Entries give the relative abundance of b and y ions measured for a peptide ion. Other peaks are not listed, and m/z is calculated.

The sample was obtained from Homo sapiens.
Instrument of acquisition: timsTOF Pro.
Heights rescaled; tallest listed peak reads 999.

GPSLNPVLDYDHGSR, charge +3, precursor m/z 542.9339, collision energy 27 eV
242.114 398 b3
262.151 83 y2
286.133 300 y5^2
319.172 451 y3
355.198 473 b4
367.664 300 y6^2
425.178 383 y7^2
456.231 330 y4
469.241 346 b5
481.720 683 y8^2
531.254 421 y9^2
566.293 248 b6
571.258 285 y5
579.781 901 y10^2
636.802 150 y11^2
665.362 270 b7
693.344 270 y12^2
734.322 75 y6
736.860 188 y13^2
849.349 999 y7
962.433 623 y8
1061.501 210 y9
1158.554 90 y10

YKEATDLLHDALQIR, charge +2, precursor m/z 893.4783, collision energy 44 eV
292.166 939 b2
416.262 477 y3
421.208 373 b3
492.245 313 b4
529.346 701 y4
593.293 388 b5
600.383 701 y5
708.320 149 b6
715.410 403 y6
821.404 701 b7
852.469 671 y7
934.488 999 b8
965.553 358 y8
1071.547 686 b9
1078.637 328 y9
1186.574 432 b10
1193.664 581 y10
1257.611 671 b11
1611.838 597 b14

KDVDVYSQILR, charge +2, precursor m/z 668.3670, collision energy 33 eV
244.129 264 b2
288.203 578 y2
343.198 999 b3
458.225 509 b4
529.346 108 y4
557.293 98 b5
616.378 431 y5
720.356 401 b6
779.441 607 y6
878.509 539 y7
935.447 450 b8
993.536 392 y8
1207.632 127 y10

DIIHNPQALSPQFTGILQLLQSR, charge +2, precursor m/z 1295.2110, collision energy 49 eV
390.210 839 y3
479.261 879 b4
503.294 460 y4
593.304 999 b5
690.357 559 b6
818.416 839 b7
1002.537 819 b9
1089.569 679 b10

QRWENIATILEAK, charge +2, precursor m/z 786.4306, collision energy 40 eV
460.277 618 y4
573.361 690 y5
600.289 363 b4
674.408 436 y6
714.332 672 b5
745.445 418 y7
827.416 182 b6
999.501 563 b8
1112.585 182 b9
1225.669 999 b10
1425.749 672 b12

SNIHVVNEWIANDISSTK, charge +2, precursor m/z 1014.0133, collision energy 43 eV
422.225 265 y4
452.225 182 b4
535.309 83 y5
551.294 401 b5
650.336 394 y6
650.362 999 b6
764.378 363 y7
893.448 325 b8
1079.527 159 b9
1134.579 189 y10
1263.648 325 b11

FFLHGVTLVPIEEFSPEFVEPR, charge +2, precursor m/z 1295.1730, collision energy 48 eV
272.172 333 y2
295.144 642 b2
408.228 238 b3
545.287 238 b4
602.309 262 b5
915.509 999 b8
1014.577 262 b9

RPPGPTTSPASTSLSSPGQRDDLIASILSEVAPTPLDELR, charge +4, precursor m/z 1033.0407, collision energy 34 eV
288.203 270 y2
417.246 247 y3
470.759 482 y8^2
506.277 317 y9^2
525.272 729 b11^2
532.273 599 y4
555.811 717 y10^2
663.849 329 y12^2
742.409 282 y6
762.886 259 b16^2
843.457 529 y7
891.468 505 b9
940.510 940 y8
1011.547 646 y9
1049.537 576 b11
1110.615 588 y10
1153.572 999 b23^2
1210.114 388 b24^2
1239.658 540 y11
1289.149 317 b26^2
1303.195 494 y24^2
1326.690 388 y12
1345.691 529 b27^2
1346.711 341 y25^2
1445.749 529 b29^2

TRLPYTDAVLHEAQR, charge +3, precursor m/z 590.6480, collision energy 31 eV
303.178 143 y2
320.662 310 y5^2
366.706 152 b6^2
371.240 246 b3
374.215 279 y3
377.204 164 y6^2
424.219 219 b7^2
426.738 185 y7^2
459.738 343 b8^2
462.257 167 y8^2
503.257 528 y4
509.272 140 b9^2
519.770 210 y9^2
565.814 103 b10^2
570.294 131 y10^2
631.356 316 b5
634.343 109 b11^2
640.316 999 y5
700.352 152 y12^2
732.404 121 b6
734.383 164 b13^2
753.400 671 y6
798.412 191 b14^2
847.431 267 b7
852.469 79 y7
918.468 276 b8
923.506 137 y8
1017.536 255 b9
1038.533 82 y9
1130.620 106 b10
1139.580 30 y10

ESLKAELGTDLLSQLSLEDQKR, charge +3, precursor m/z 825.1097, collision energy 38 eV
394.717 637 y6^2
431.272 411 y3
458.261 264 b4
494.775 999 y8^2
529.298 245 b5
558.804 744 y9^2
579.306 450 b11^2
658.341 108 b6
675.342 274 y5
771.425 323 b7
772.918 225 y13^2
788.426 450 y6
823.441 979 y14^2
843.451 362 b16^2
851.952 519 y15^2
875.458 411 y7
929.494 411 b9
973.015 98 y17^2
988.542 235 y8
1044.521 118 b10
1116.601 460 y9

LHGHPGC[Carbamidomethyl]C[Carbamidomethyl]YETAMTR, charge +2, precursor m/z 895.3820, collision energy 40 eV
308.172 250 b3
445.231 999 b4
579.292 840 y5
919.366 885 b8
1211.472 522 b10
1345.533 227 y11

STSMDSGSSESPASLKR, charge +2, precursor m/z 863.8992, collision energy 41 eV
276.119 383 b3
303.214 203 y2
407.159 330 b4
416.298 503 y3
503.330 188 y4
522.186 473 b5
574.367 315 y5
666.240 323 b7
671.420 999 y6
753.272 255 b8
758.452 308 y7
887.495 330 y8
974.527 300 y9
1056.379 188 b11
1061.559 428 y10
1118.580 451 y11
1205.612 90 y12
1311.500 83 b14
1451.679 188 y14

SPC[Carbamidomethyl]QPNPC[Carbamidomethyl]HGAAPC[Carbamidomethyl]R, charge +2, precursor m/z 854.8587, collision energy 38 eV
432.202 620 y3
473.181 632 b4
503.239 551 y4
570.234 999 b5
631.298 264 y6
684.277 276 b6
768.357 758 y7
1025.440 264 y9
1139.483 505 y10
1236.536 310 y11
1277.515 115 b12

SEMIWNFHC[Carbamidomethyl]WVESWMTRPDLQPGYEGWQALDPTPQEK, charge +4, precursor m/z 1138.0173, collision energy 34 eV
276.155 189 y2
404.214 477 y3
407.701 295 y7^2
461.206 348 b4
499.761 272 y9^2
501.267 999 y4
563.791 538 y10^2
602.314 212 y5
656.830 613 y11^2
685.341 469 y12^2
699.367 689 y6
749.862 325 y13^2
810.342 538 b12^2
814.394 568 y7
831.394 620 y14^2
908.431 462 y16^2
927.478 318 y8
972.460 220 y17^2
998.515 507 y9
1012.418 280 b15^2
1062.942 371 b16^2
1126.574 462 y10
1135.042 182 y20^2
1140.992 242 b17^2
1189.519 257 b18^2
1329.137 189 y23^2
1367.604 257 b21^2
1526.172 76 b24^2
1590.694 159 b25^2